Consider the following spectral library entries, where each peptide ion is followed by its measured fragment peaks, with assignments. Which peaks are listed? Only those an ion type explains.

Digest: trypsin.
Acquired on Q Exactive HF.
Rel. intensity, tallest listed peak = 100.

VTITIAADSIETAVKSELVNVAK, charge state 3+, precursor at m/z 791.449
173.129, 65.2% a2
183.113, 47.8% b2-H2O
185.128, 12.4% int(IA)
187.144, 100.0% int(TI-CO)
197.129, 32.3% int(TI-H2O)
200.139, 11.2% y2-H2O
201.124, 93.0% b2
214.118, 14.3% int(VN)
215.139, 82.7% int(TI)
218.150, 49.6% y2
258.108, 11.6% int(AAD)
274.105, 11.4% int(ADS)
286.176, 22.6% int(TIA)
296.197, 65.0% b3-H2O
298.176, 46.8% int(TIT-H2O)
314.209, 10.4% b3
316.187, 20.3% int(TIT)
317.219, 21.8% y3
345.140, 19.1% int(AADS)
397.245, 93.2% b4-H2O
415.256, 40.2% b4
431.262, 44.9% y4
510.331, 18.0% b5-H2O
530.330, 17.5% y5
643.418, 17.7% y6
772.460, 11.1% y7
794.452, 10.7% y15++
794.957, 12.7% y15++ iso1
841.480, 13.4% y8-H2O
851.966, 14.5% y16++
859.490, 56.6% y8
887.488, 27.0% y17++
923.004, 56.2% y18++
979.546, 24.6% y19++
987.586, 61.9% y9
1030.067, 32.9% y20++
1086.651, 56.2% y10
1157.690, 41.8% y11
1258.741, 54.0% y12
1387.778, 56.5% y13
1500.865, 12.1% y14
1587.902, 11.2% y15
1702.934, 13.3% y16
Assignment confidence: confident, 99%